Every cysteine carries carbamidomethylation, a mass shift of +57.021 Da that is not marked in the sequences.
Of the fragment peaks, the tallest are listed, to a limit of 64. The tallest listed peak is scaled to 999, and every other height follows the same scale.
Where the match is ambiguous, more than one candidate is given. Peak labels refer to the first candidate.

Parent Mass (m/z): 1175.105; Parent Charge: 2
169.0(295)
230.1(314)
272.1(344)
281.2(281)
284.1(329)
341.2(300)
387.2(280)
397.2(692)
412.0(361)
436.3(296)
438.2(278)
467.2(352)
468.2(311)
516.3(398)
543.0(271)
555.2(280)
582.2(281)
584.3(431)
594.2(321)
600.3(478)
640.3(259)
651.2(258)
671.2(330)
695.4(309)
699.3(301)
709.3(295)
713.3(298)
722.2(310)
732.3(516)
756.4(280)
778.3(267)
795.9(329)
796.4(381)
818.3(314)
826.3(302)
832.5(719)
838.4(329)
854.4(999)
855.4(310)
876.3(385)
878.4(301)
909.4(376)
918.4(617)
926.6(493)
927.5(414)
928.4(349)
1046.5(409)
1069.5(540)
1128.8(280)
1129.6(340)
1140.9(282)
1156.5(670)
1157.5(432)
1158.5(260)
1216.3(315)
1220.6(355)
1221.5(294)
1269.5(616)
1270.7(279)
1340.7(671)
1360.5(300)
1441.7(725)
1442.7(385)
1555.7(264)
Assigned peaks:
| m/z | ion |
|---|---|
| 651.2 | y_5 |
| 722.2 | y_6 +A |
| 918.4 | y_8 +PV |
| 1046.5 | y_9 +Q |
| 1220.6 | y_11 +SS |
| 230.1 | b_3 +SAA |
| 543.0 | b_6 +SIL |
| 1129.6 | b_12 |
| 713.3 | b_8-H2O |
| 1221.5 | y_11+i |
Peptide candidates:
* SAASILTSLTALSSQPVAAEEM(ox)R (good, 90%)
Modifications: oxidation on M22
Monoisotopic mass: 2348.1893 Da
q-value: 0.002
Species: Trichodesmium erythraeum
Precursor neutral mass: 2348.195 Da

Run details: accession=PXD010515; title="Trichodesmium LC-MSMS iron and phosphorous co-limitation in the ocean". Taxonomy: Trichodesmium erythraeum IMS101. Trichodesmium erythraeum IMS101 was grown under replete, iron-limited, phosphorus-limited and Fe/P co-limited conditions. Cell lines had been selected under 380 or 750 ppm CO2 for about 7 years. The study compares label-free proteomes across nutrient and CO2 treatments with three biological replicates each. Recorded for this sample: strain: IMS101. Digestion: trypsin. Instrument = Orbitrap Fusion. Fragment m/z values are accurate only to about 0.5.